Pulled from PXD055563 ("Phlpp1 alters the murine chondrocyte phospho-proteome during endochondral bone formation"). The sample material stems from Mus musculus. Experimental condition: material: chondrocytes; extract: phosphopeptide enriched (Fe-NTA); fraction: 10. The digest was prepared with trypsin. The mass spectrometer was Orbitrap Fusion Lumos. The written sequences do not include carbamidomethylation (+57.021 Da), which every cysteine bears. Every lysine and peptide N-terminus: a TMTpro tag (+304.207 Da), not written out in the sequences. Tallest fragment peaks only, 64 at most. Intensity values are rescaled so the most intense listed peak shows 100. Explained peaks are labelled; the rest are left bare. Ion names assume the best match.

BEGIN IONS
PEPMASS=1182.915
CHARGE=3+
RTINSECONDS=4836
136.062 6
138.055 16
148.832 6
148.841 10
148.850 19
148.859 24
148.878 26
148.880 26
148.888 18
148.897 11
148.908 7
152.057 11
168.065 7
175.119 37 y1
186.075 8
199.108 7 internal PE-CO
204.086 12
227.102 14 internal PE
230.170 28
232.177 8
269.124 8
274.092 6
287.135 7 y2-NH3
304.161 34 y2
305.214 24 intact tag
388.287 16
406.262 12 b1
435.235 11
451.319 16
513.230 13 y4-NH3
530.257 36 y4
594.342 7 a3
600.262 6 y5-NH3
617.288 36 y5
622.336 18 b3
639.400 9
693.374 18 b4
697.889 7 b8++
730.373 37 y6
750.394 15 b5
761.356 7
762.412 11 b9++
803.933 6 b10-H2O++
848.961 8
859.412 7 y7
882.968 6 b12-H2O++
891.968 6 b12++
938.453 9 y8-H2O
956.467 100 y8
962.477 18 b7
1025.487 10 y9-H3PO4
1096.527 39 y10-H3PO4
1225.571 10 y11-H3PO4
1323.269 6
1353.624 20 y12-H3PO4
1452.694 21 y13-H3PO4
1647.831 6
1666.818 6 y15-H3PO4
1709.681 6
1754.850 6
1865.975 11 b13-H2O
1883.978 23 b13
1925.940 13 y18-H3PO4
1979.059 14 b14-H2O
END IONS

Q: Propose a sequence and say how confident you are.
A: TSEAGPDKETASTLVQEAS(ph)PELSPEER (confidence 0.99)